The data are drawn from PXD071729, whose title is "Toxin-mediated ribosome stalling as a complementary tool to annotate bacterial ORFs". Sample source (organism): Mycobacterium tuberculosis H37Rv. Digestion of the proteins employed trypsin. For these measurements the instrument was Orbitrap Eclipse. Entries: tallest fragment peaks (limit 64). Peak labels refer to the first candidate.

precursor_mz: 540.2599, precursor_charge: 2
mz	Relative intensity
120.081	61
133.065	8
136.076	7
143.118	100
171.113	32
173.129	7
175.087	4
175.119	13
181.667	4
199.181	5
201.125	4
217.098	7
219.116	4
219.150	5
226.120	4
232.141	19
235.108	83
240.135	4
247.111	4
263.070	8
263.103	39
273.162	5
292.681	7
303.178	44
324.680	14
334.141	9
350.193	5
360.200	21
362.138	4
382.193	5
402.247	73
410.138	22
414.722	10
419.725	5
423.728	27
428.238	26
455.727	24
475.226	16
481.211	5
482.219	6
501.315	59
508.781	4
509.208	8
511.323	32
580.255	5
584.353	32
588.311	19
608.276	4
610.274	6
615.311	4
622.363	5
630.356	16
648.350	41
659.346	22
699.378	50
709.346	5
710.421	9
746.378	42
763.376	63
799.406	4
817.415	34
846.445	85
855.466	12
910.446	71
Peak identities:
y1 175.119
y2 232.141
y3 360.200
y4 475.226
y5 588.311
y6 659.346
y7 746.378
y8 817.415
b2 263.103
b3 334.141
y8-H2O 799.406
a2 235.108
imm F 120.081
Match: DFASALDQGR
Confidence: confident
Modifications: none | Chemical formula: C45H70N14O17 | Mass error: +0.8 ppm | Intensity explained: 28% | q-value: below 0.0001 | Residues the ladder does not order: D1-F2
Probably mixed in: AVFDM[Oxidation]VVAGR (2+, m/z 540.78): b2 171.113, y3 303.178, y4 402.247, y5 501.315, y6 648.350, y7 763.376, y8 910.446